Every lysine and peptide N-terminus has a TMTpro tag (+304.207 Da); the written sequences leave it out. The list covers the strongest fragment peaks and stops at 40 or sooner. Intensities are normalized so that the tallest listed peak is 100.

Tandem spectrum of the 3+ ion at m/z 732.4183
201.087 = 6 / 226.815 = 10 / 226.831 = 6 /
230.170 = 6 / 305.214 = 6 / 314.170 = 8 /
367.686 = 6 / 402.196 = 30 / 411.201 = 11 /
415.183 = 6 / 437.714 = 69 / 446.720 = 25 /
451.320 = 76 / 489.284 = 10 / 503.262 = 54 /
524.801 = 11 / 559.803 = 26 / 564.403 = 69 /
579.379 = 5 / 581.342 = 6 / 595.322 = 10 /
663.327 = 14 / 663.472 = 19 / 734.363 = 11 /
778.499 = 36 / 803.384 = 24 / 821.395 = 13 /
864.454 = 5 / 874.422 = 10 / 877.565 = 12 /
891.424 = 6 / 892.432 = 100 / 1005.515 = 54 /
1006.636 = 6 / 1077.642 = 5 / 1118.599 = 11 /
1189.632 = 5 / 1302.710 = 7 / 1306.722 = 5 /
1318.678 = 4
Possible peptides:
- EGGDASAILAEVDVLK, 99%
Theoretical neutral mass: 2194.2342 Da; Error: -0.5 ppm; Intensity explained: 61%; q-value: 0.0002; Order not fixed by the main ion series: E1-D4
Peak identities: [(451.320, "y1 +K"), (564.403, "y2 +L"), (663.472, "y3 +V"), (778.499, "y4 +D"), (877.565, "y5 +V"), (1077.642, "y7 +AE"), (663.327, "b4"), (734.363, "b5 +A"), (821.395, "b6 +S"), (892.432, "b7 +A"), (1005.515, "b8 +I"), (1118.599, "b9 +L"), (1189.632, "b10 +A"), (1318.678, "b11 +E"), (803.384, "b6-H2O"), (874.422, "b7-H2O"), (201.087, "internal AE"), (314.170, "internal LAE"), (415.183, "internal AEVD"), (305.214, "tag ion")]

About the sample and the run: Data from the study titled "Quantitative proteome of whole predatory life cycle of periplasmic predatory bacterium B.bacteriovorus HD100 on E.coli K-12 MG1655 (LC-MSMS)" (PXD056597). Biological source: Bdellovibrio bacteriovorus HD100. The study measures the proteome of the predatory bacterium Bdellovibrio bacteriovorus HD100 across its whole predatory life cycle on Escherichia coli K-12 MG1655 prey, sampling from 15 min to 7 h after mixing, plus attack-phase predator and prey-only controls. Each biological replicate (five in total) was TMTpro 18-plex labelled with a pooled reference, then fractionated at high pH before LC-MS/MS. enzyme=trypsin. Instrument used: Orbitrap Fusion Lumos.